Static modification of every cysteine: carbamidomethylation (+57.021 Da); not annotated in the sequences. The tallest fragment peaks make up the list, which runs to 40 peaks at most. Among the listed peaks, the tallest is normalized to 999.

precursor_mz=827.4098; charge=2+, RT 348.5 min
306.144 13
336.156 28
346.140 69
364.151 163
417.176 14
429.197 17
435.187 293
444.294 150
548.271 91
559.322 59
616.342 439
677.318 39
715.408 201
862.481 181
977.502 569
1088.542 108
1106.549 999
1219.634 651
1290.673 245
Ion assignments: 1106.549 -> y(10), 1219.634 -> y(11), 977.502 -> y(9), 616.342 -> y(6), 435.187 -> b(4), 1290.673 -> y(12), 715.408 -> y(7), 862.481 -> y(8), 364.151 -> b(3), 444.294 -> y(4), 1088.542 -> y(10)-H2O, 548.271 -> b(5), 346.140 -> b(3)-H2O, 559.322 -> y(5), 677.318 -> b(6), 336.156 -> a(3), 429.197 -> int(ALED), 417.176 -> b(4)-H2O, 306.144 -> int(SFA)
Putative peptide: [+42.0106]-SSFALEDFVGDGVLR (near certain, 99%)
Monoisotopic mass: 1652.8046 Da; Matched intensity: 100%; Bond coverage: 9 of 14; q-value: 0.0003; From protein: Peroxiredoxin-like 2A (LOC112282170, A0A2K1KJG9)

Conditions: The sample is from Physcomitrium patens. Digested with trypsin. Instrument | LTQ Orbitrap Velos.